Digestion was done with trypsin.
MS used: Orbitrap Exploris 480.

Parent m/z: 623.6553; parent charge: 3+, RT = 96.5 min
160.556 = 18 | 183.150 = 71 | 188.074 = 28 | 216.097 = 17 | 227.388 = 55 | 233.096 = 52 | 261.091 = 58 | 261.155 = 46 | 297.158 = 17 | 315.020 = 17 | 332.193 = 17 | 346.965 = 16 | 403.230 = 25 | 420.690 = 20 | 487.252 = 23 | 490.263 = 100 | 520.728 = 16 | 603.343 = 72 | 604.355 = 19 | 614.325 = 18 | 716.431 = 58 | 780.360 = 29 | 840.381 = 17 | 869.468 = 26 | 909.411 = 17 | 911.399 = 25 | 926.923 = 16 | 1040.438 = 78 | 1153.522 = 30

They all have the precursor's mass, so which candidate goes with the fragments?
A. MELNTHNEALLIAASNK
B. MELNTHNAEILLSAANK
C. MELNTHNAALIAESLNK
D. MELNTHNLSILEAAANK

Choice B (MELNTHNAEILLSAANK).

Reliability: 99%
Peak annotations: 490.263 -> y5; 1040.438 -> b9; 603.343 -> y6; 261.091 -> b2; 716.431 -> y7; 233.096 -> a2; 261.155 -> y2; 1153.522 -> b10; 869.468 -> y16++; 403.230 -> y4; 911.399 -> b8; 420.690 -> b7++; 332.193 -> y3; 840.381 -> b7; 216.097 -> int(NT); 520.728 -> b9++